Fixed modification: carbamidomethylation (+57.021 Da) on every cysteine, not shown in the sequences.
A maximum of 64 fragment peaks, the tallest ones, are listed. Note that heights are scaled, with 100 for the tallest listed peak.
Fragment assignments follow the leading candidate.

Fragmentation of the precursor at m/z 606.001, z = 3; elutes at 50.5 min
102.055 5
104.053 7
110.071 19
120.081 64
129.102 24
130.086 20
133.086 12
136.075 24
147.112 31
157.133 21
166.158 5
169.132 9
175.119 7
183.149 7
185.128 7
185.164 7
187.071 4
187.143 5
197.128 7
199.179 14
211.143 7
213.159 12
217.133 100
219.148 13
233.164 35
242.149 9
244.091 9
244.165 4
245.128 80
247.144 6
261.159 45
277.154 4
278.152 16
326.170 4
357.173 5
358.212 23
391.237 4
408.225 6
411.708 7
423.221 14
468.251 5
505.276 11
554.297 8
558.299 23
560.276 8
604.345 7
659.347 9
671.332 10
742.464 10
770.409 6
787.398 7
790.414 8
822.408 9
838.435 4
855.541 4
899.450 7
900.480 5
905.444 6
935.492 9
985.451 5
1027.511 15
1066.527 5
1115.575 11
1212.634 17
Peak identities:
mz,ion
104.053,imm M
110.071,imm H
120.081,imm F
129.102,y_1-H2O
130.086,y_1-NH3
136.075,imm Y
147.112,y_1
169.132,int VP-CO
183.149,int PL-CO
197.128,int VP
211.143,int PL
217.133,a_2
219.148,int FV-CO
233.164,int FI-CO
245.128,b_2
247.144,int FV
261.159,int FI
277.154,int YL
278.152,y_2
326.170,int PLD
358.212,b_3
391.237,y_3
408.225,int FIF
423.221,int PPLD
505.276,b_4
554.297,y_4
558.299,y_9++
560.276,int PPLDH
604.345,b_5
659.347,int PPLDHV
790.414,y_6
905.444,y_7
1115.575,y_9
1212.634,y_10
ID: PFIFVPPLDHVYLMK [firm, 99%]
PTMs: none | From protein: Histone-lysine N-methyltransferase SET5 (DASC09_051480, A0AAV5QSM3) | Measured neutral mass: 1814.981 Da

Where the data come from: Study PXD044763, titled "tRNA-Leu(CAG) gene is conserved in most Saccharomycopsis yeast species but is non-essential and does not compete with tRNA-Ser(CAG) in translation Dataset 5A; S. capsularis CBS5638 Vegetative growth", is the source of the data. The biological source of the sample is Saccharomycopsis capsularis. Sample details: strain: CBS5638; material: cells; time: 3 days (vegetative growth); medium: YPD agar. Digested with trypsin. Acquisition details: instrument Q Exactive, fragmentation HCD.